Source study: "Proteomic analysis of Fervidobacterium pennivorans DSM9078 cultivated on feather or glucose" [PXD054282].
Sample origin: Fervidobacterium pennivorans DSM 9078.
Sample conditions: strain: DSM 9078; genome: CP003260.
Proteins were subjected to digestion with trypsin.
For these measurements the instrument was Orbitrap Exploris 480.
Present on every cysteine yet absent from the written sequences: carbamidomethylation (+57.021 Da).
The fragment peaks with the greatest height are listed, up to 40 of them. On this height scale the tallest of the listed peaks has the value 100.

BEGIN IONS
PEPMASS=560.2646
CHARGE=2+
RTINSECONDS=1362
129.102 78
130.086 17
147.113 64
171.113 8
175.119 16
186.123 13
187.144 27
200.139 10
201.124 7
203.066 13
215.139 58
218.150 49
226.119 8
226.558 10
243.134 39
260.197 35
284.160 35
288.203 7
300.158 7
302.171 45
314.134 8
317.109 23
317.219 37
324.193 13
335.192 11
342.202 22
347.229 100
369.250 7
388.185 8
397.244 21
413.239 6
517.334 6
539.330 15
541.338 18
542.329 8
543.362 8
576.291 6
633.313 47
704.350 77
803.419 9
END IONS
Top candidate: SDNVAGGAMAAR (99%)
Elemental formula: C43H74N16O17S
Calculated monoisotopic mass: 1118.5139 Da
Intensity explained: 19%
Backbone bonds with an ion: 6 of 11
Species: Fervidobacterium pennivorans
Observed mass: 1118.515 Da
Specificity: one end was not made by the enzyme
Residues the ladder does not order: S1-D2, G7-A11
Peak assignments: 704.350 y8 | 633.313 y7 | 317.109 b3 | 175.119 y1 | 203.066 b2 | 803.419 y9 | 576.291 y6